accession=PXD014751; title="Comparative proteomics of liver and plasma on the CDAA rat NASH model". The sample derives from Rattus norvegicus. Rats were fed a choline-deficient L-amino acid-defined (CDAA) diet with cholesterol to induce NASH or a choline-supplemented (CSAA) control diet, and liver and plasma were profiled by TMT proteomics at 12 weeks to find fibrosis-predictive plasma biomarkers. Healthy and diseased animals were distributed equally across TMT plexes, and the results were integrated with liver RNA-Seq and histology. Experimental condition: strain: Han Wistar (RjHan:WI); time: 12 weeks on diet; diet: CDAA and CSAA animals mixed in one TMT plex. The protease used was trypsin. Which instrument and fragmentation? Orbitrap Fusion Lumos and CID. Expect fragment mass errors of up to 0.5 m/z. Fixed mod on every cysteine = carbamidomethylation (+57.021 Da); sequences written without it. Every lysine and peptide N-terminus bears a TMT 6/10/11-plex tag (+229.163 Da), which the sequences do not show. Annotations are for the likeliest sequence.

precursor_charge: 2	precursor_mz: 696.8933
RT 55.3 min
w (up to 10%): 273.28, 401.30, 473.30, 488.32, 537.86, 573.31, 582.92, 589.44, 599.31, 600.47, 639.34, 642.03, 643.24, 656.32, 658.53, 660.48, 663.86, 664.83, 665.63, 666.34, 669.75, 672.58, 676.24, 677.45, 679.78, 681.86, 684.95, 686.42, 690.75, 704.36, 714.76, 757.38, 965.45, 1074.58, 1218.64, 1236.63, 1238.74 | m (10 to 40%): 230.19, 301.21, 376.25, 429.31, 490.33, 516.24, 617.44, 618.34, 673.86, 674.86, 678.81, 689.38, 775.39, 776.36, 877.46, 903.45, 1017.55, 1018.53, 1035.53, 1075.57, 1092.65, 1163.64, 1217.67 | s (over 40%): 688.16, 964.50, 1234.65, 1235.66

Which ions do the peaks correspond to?
376.25 (y1), 490.33 (y2), 618.34 (y3), 689.38 (y4), 776.36 (y5), 877.46 (y6), 964.50 (y7), 1092.65 (y8), 301.21 (b1), 429.31 (b2), 516.24 (b3), 617.44 (b4), 704.36 (b5), 775.39 (b6), 903.45 (b7), 1017.55 (b8), 473.30 (y2-NH3), 1074.58 (y8-H2O), 1075.57 (y8-NH3), 599.31 (b4-H2O), 686.42 (b5-H2O), 757.38 (b6-H2O), 273.28 (a1), 401.30 (a2), 488.32 (a3), 688.16 (p-H2O++), 965.45 (y7 isotope), 1018.53 (b8 isotope)

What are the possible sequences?
AQSTSAQNK, probability 99%

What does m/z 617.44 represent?
m/z 617.44 is identified as b4, representing the first 4 residues (AQST), charge 1+.

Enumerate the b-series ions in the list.
b1, b2, b3, b4, b5, b6, b7 and b8.

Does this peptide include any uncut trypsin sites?
It has none.